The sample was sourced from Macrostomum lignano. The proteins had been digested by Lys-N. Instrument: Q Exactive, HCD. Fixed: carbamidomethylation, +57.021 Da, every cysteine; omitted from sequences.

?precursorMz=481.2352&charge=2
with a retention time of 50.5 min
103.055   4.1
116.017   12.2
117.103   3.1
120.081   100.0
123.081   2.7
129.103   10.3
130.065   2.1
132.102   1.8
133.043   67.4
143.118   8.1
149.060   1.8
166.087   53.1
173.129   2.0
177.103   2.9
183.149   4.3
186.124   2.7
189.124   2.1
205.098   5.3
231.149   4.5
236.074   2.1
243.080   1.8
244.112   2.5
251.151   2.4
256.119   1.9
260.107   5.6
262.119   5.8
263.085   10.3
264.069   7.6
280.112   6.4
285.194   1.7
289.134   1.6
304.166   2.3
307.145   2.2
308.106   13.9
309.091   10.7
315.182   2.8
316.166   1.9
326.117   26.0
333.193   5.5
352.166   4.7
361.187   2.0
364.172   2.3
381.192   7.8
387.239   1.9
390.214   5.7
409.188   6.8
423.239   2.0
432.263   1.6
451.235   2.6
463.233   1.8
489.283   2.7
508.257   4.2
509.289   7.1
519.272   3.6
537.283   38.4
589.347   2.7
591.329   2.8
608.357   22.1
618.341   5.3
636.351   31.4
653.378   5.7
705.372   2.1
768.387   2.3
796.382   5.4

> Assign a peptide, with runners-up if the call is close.
- KGFGFVCF (prob. 0.99)

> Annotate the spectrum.
166.087 y1; 326.117 y2; 186.124 b2; 333.193 b3; 390.214 b4; 537.283 b5; 636.351 b6; 796.382 b7; 308.106 y2-18; 315.182 b3-18; 316.166 b3-17; 519.272 b5-18; 618.341 b6-18; 509.289 a5; 608.357 a6; 768.387 a7; 177.103 internal-GF-28; 205.098 internal-GF; 260.107 internal-VC; 262.119 internal-GFG; 304.166 internal-GFV; 352.166 internal-FGF; 409.188 internal-GFGF; 451.235 internal-FGFV; 120.081 immonium F; 133.043 immonium C(cam)

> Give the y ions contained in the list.
y1 and y2.